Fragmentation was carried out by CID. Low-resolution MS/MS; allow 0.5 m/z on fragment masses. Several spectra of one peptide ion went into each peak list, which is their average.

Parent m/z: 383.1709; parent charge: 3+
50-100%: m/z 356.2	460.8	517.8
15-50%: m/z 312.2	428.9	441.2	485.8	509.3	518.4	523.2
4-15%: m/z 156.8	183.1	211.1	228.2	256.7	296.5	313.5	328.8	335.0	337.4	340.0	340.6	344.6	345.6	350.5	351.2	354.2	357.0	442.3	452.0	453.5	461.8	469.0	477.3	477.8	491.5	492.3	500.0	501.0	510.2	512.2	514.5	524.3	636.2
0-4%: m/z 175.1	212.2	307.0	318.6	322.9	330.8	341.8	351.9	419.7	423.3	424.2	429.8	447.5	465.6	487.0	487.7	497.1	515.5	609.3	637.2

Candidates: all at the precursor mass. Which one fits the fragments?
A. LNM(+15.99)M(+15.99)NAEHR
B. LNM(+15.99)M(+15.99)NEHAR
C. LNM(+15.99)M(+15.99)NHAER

LNM(+15.99)M(+15.99)NAEHR, candidate A. Matching the b and y ions to the spectrum gives 12 for A, 10 for B and 9 for C.

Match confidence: very high, 99%
Peak identities: 175.1: y1 | 312.2: y2 | 441.2: y3 | 512.2: y4 | 460.8: y7(2+) | 517.8: y8(2+) | 228.2: b2 | 636.2: b5 | 354.2: b6(2+) | 211.1: b2-17 | 442.3: y3 isotope | 637.2: b5 isotope